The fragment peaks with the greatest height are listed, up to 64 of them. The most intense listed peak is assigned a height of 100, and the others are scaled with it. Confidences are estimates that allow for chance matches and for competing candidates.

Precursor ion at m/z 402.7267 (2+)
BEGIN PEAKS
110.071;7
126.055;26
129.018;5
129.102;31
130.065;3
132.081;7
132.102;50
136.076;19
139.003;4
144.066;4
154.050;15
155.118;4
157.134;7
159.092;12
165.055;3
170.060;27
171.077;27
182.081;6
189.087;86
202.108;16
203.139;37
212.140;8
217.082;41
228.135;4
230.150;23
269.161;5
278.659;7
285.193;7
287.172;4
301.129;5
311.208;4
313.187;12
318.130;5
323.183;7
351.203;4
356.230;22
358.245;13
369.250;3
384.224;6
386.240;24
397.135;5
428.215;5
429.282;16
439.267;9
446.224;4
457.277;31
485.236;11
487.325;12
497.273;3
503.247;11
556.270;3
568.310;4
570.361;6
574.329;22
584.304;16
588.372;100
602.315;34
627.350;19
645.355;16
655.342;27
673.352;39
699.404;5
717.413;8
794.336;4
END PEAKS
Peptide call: SETKGVAL
Match confidence: very high
Explained intensity: 60%
Backbone bonds with an ion: 7 of 7
Species: Homo sapiens
Measured neutral mass: 803.439 Da
Peak identities:
BEGIN PEAKS
110.071;7 = n/a
126.055;26 = n/a
129.018;5 = n/a
129.102;31 = n/a
130.065;3 = n/a
132.081;7 = n/a
132.102;50 = y1+
136.076;19 = n/a
139.003;4 = n/a
144.066;4 = n/a
154.050;15 = n/a
155.118;4 = n/a
157.134;7 = n/a
159.092;12 = n/a
165.055;3 = n/a
170.060;27 = n/a
171.077;27 = n/a
182.081;6 = n/a
189.087;86 = a2+
202.108;16 = n/a
203.139;37 = y2+
212.140;8 = internal TK-H2O
217.082;41 = b2+
228.135;4 = internal GVA
230.150;23 = internal TK
269.161;5 = internal TKG-H2O
278.659;7 = n/a
285.193;7 = internal KGV
287.172;4 = internal TKG
301.129;5 = n/a
311.208;4 = n/a
313.187;12 = n/a
318.130;5 = b3+
323.183;7 = n/a
351.203;4 = n/a
356.230;22 = internal KGVA
358.245;13 = n/a
369.250;3 = n/a
384.224;6 = n/a
386.240;24 = internal TKGV
397.135;5 = n/a
428.215;5 = b4-H2O+
429.282;16 = n/a
439.267;9 = n/a
446.224;4 = b4+
457.277;31 = n/a
485.236;11 = b5-H2O+
487.325;12 = y5+
497.273;3 = n/a
503.247;11 = b5+
556.270;3 = n/a
568.310;4 = n/a
570.361;6 = y6-H2O+
574.329;22 = n/a
584.304;16 = b6-H2O+
588.372;100 = y6+
602.315;34 = b6+
627.350;19 = n/a
645.355;16 = a7+
655.342;27 = b7-H2O+
673.352;39 = b7+
699.404;5 = y7-H2O+
717.413;8 = y7+
794.336;4 = n/a
END PEAKS

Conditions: Sampled organism(s): Homo sapiens. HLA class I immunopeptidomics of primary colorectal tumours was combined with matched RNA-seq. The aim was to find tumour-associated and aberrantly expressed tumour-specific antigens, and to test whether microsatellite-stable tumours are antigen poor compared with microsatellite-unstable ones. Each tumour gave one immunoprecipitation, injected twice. Recorded for this sample: material: primary tumor tissue (large intestine); clinical group: colorectal adenocarcinoma; extract: HLA class I peptides (W6/32 immunoprecipitation). The peptides were not produced by a protease digestion step. The instrument was Orbitrap Ascend.